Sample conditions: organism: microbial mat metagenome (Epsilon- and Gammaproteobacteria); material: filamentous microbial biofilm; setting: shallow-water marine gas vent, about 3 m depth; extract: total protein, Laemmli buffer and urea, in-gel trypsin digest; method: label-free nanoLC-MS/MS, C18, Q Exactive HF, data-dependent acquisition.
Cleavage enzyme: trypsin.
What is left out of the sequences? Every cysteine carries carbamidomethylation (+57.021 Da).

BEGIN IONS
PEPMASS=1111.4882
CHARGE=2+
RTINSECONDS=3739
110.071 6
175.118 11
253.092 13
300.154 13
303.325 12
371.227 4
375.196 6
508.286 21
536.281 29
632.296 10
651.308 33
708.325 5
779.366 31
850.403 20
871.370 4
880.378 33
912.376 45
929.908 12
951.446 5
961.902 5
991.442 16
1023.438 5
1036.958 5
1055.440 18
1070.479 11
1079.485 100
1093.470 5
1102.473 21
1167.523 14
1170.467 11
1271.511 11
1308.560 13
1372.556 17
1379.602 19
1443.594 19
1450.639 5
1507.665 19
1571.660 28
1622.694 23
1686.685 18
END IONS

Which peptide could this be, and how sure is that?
{"IGEVHDGAATTDFM(+15.99)EQEAER": "firm"}

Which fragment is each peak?
| m/z | ion |
|---|---|
| 175.118 | y1+ |
| 375.196 | y3+ |
| 632.296 | y5+ |
| 1055.440 | y8+ |
| 1170.467 | y9+ |
| 1271.511 | y10+ |
| 1372.556 | y11+ |
| 1443.594 | y12+ |
| 1571.660 | y14+ |
| 1686.685 | y15+ |
| 912.376 | y16++ |
| 961.902 | y17++ |
| 300.154 | b3+ |
| 536.281 | b5+ |
| 651.308 | b6+ |
| 708.325 | b7+ |
| 779.366 | b8+ |
| 850.403 | b9+ |
| 951.446 | b10+ |
| 1167.523 | b12+ |
| 991.442 | y8-CH4SO+ |
| 1308.560 | y11-CH4SO+ |
| 1379.602 | y12-CH4SO+ |
| 1450.639 | y13-CH4SO+ |
| 1507.665 | y14-CH4SO+ |
| 1622.694 | y15-CH4SO+ |
| 880.378 | y16-CH4SO++ |
| 929.908 | y17-CH4SO++ |
| 508.286 | a5+ |
| 1079.485 | p-CH4SO++ |
| 1102.473 | p-H2O++ |
| 253.092 | internal HD |
| 110.071 | immonium H |